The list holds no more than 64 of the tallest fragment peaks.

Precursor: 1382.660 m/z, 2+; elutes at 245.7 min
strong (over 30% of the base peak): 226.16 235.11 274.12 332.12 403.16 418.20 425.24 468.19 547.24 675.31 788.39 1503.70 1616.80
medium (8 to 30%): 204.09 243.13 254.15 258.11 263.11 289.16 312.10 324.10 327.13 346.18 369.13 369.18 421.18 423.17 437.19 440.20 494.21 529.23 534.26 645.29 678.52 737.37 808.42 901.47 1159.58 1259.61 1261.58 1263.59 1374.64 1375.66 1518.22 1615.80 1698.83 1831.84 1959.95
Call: [+42.0106]-TKDFSALESQLQDTQELLQEENR
How sure: near certain, 98%
Modified residues: acetylation on the N-terminus
Formula: C116H186N32O46
Share of listed intensity explained: 38%
Backbone bonds with an ion: 11 of 22
Source protein: Myosin-9 (MYH9, P35579)
Measured neutral mass: 2763.305 Da
Order not fixed by the main ion series: T1-F4, S5-L7, E8-Q10, L11-Q12, T14-E16, N22-R23
Ion assignments:
- b2-H2O, 254.15
- y2, 289.16
- b3-H2O, 369.18
- y3, 418.20
- y4-H2O, 529.23
- b4, 534.26
- y4, 547.24
- y5, 675.31
- y6, 788.39
- y13^2, 808.42
- y7, 901.47
- y10, 1259.61
- y11, 1374.64
- y13, 1615.80
- y13 M+1, 1616.80
- y16, 1959.95

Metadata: The sample under study is from Homo sapiens. Recorded for this sample: material: eutopic endometrial stromal cells; method: SILAC spike-in standard, Q Exactive LC-MS/MS. Fragmentation was carried out by HCD.